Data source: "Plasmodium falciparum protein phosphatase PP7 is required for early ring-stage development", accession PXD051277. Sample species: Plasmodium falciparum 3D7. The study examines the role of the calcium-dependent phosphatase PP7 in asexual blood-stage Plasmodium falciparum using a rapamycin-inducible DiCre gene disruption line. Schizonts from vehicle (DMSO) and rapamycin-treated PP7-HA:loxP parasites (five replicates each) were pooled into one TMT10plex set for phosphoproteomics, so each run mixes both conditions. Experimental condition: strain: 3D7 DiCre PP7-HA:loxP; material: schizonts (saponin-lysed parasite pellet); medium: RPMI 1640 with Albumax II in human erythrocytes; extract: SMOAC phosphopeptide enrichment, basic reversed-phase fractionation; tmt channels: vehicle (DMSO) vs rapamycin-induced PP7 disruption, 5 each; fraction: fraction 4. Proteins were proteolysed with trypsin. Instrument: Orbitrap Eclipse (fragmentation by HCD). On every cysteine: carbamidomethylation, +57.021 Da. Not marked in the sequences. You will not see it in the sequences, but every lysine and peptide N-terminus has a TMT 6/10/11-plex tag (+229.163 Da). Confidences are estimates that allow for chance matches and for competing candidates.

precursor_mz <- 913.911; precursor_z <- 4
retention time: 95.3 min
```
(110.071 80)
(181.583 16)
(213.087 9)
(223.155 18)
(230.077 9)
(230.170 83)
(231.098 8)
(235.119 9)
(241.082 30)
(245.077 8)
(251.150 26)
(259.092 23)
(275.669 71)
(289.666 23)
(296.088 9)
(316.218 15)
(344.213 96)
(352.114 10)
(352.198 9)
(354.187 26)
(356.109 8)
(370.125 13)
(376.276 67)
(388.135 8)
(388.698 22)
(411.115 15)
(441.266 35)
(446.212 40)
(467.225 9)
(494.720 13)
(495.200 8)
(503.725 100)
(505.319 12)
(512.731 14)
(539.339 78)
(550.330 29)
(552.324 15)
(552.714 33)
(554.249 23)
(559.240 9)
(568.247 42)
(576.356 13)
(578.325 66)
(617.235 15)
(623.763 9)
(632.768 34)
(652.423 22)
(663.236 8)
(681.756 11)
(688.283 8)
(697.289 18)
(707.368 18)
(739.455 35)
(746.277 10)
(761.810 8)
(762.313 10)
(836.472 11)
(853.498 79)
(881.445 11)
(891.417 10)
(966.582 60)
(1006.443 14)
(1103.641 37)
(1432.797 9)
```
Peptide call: NPHES[+79.9663]DDEEEEEEDNIDTLHLNSIYK (0.99)
Modifications: phosphorylation on S5
Formula: C145[13C]8H233N36[15N]2O63P
Calculated mass: 3651.6143 Da
Bonds covered: 17 of 25
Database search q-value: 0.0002
Species: Plasmodium falciparum
Precursor neutral mass: 3651.615 Da
Peak identities:
y1 +K	376.276
y2 +Y	539.339
y3 +I	652.423
y4 +S	739.455
y5 +N	853.498
y6 +L	966.582
y7 +H	1103.641
y7(2+)	552.324
y10 +DTL	1432.797
b1 +N	344.213
b2 +P	441.266
b3 +H	578.325
b3(2+)	289.666
b4 +E	707.368
b4(2+)	354.187
b6(2+) +S[+79.9663]D	495.200
b7(2+) +D	552.714
b8(2+) +E	617.235
b9(2+) +E	681.756
b10(2+) +E	746.277
y5-NH3	836.472
b5-H3PO4(2+)	388.698
b6-H3PO4	891.417
b6-H3PO4(2+)	446.212
b7-H3PO4	1006.443
b7-H3PO4(2+)	503.725
b8-H3PO4(2+)	568.247
b9-H3PO4(2+)	632.768
b10-H3PO4(2+)	697.289
b11-H3PO4(2+)	761.810
a1	316.218
a3	550.330
internal LH-CO	223.155
internal DN	230.077
internal EE-CO	231.098
internal PH	235.119
internal EE-H2O	241.082
internal DE	245.077
internal LH	251.150
internal EE	259.092
internal TLH	352.198
internal EEE-H2O	370.125
internal EEE	388.135
internal DTLH	467.225
imm. H	110.071
whole tag	230.170
b11-H3PO4(2+) isotope	762.313